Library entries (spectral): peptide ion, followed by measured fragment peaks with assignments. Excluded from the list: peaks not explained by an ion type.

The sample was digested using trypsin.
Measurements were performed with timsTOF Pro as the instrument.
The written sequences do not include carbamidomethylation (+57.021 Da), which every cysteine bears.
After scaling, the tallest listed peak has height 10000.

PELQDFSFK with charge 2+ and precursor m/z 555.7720
mz: 199.10, int: 1608 <a2>
mz: 294.18, int: 3442 <y2>
mz: 340.18, int: 4753 <b3>
mz: 364.18, int: 1608 <y3-NH3>
mz: 381.21, int: 8027 <y3>
mz: 391.16, int: 2073 <int(QDF)>
mz: 528.28, int: 3809 <y4>
mz: 583.27, int: 3005 <b5>
mz: 643.30, int: 8701 <y5>
mz: 753.35, int: 1283 <y6-H2O>
mz: 754.33, int: 4839 <y6-NH3>
mz: 771.35, int: 8857 <y6>
mz: 799.35, int: 2214 <b7-H2O>
mz: 884.45, int: 10000 <y7>
mz: 995.46, int: 3569 <y8-H2O>
mz: 1013.47, int: 4514 <y8>
P(correct): 0.99

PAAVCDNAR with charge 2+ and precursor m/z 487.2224
mz: 240.13, int: 1425 <b3>
mz: 360.19, int: 1168 <y3>
mz: 394.17, int: 706 <y7-H2O^2>
mz: 475.22, int: 887 <y4>
mz: 635.25, int: 6382 <y5>
mz: 734.31, int: 3708 <y6>
mz: 788.33, int: 677 <y7-NH3>
mz: 805.35, int: 10000 <y7>
mz: 876.39, int: 7441 <y8>
P(correct): 0.99

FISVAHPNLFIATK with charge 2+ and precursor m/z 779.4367
mz: 233.16, int: 2615 <a2>
mz: 490.29, int: 2431 <a5>
mz: 518.29, int: 3462 <b5>
mz: 605.84, int: 2064 <y11^2>
mz: 627.35, int: 2064 <a6>
mz: 637.34, int: 1743 <b6-H2O>
mz: 649.37, int: 2041 <y12^2>
mz: 655.35, int: 2454 <b6>
mz: 866.43, int: 2201 <b8>
mz: 886.50, int: 1949 <y8-NH3>
mz: 903.52, int: 10000 <y8>
mz: 1040.56, int: 1903 <y9>
mz: 1111.61, int: 2454 <y10>
mz: 1126.59, int: 1812 <b10>
mz: 1210.69, int: 2705 <y11>
mz: 1297.73, int: 1055 <y12>
mz: 1298.75, int: 1445 <y12+i>
mz: 1310.72, int: 1766 <b12>
P(correct): 0.99

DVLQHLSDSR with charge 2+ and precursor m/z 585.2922
mz: 310.17, int: 1198 <b3-H2O>
mz: 357.68, int: 2505 <y6^2>
mz: 413.20, int: 1777 <y7-NH3^2>
mz: 456.24, int: 1011 <b4>
mz: 464.20, int: 2585 <y4>
mz: 478.25, int: 893 <y8^2>
mz: 577.29, int: 3989 <y5>
mz: 696.34, int: 507 <y6-H2O>
mz: 706.38, int: 1132 <b6>
mz: 714.35, int: 10000 <y6>
mz: 824.40, int: 698 <y7-H2O>
mz: 825.37, int: 787 <y7-NH3>
mz: 842.40, int: 3347 <y7>
mz: 908.44, int: 1709 <b8>
mz: 955.49, int: 2825 <y8>
P(correct): 0.99